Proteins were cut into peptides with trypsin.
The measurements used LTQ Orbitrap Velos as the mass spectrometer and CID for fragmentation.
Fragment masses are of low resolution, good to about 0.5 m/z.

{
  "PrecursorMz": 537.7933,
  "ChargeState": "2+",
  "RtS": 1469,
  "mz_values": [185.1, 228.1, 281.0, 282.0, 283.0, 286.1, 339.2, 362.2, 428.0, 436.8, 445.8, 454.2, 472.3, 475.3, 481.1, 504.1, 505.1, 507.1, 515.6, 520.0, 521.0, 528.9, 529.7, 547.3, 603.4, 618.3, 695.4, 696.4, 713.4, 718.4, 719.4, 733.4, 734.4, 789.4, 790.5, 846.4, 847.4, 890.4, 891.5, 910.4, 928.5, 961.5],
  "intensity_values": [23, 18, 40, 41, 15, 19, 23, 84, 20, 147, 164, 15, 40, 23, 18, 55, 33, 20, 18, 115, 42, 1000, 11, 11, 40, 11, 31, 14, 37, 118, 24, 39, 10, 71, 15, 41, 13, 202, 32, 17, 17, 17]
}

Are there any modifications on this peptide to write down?
No reportable modification.

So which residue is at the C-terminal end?
That is lysine (K).

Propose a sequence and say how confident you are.
LATADQLSQK
Reliability: almost certain

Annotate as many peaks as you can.
185.1: b(2), 339.2: b(4)-H2O, 362.2: y(3), 436.8: y(8)-H2O 2+, 445.8: y(8) 2+, 472.3: b(5), 475.3: y(4), 528.9: prec-H2O 2+, 603.4: y(5), 695.4: b(7)-H2O, 713.4: b(7), 718.4: y(6), 719.4: y(6) isotope, 789.4: y(7), 790.5: y(7) isotope, 890.4: y(8), 891.5: y(8) isotope, 910.4: b(9)-H2O, 928.5: b(9)